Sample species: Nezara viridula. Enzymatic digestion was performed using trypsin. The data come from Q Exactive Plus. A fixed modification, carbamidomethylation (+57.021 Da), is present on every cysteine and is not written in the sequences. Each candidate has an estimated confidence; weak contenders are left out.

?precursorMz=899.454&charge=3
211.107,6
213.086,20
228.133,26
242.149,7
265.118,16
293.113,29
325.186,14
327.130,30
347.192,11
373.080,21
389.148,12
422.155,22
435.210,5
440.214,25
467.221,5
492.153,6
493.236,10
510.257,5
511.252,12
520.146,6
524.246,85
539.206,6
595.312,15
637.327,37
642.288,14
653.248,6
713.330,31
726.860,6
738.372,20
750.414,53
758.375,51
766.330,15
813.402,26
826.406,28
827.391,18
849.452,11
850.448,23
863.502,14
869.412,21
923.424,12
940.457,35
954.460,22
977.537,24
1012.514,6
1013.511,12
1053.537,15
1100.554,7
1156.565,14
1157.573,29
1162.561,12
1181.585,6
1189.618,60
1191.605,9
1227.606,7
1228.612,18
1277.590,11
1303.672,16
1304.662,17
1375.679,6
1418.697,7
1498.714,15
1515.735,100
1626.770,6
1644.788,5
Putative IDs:
1. INPGAVDAMAIQPDNPDNLLIGYER 0.99
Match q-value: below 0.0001; Source protein: Protein lethal(2) giant larvae (NEZAVI_LOCUS6088, A0A9P0H5N9); Residues: 177-201; Neutral mass: 2695.340 Da
Fragment ions:
* 467.221 = y3
* 524.246 = y4
* 637.327 = y5
* 750.414 = y6
* 863.502 = y7
* 977.537 = y8
* 1189.618 = y10
* 595.312 = y10++
* 1303.672 = y11
* 1418.697 = y12
* 1515.735 = y13
* 758.375 = y13++
* 228.133 = b2
* 325.186 = b3
* 738.372 = b8
* 869.412 = b9
* 940.457 = b10
* 1053.537 = b11
* 1181.585 = b12
* 1498.714 = y13-NH3
* 1626.770 = y14-NH3
* 813.402 = y14-H2O++
* 211.107 = b2-NH3
* 923.424 = b10-NH3
* 1375.679 = b14-H2O
* 213.086 = internal-PD
* 242.149 = internal-IQ
* 327.130 = internal-PDN
* 389.148 = internal-DAMA
* 440.214 = internal-PDNL
* 511.252 = internal-PGAVDA
* 539.206 = internal-PDNPD
* 653.248 = internal-PDNPDN
Probably mixed in: YEEFAGSYPDVMFLK, charge 2, m/z 898.42; its peaks: b2 293.113, b3 422.155, y7 849.452, y8 1012.514, y10 1156.565, y11 1227.606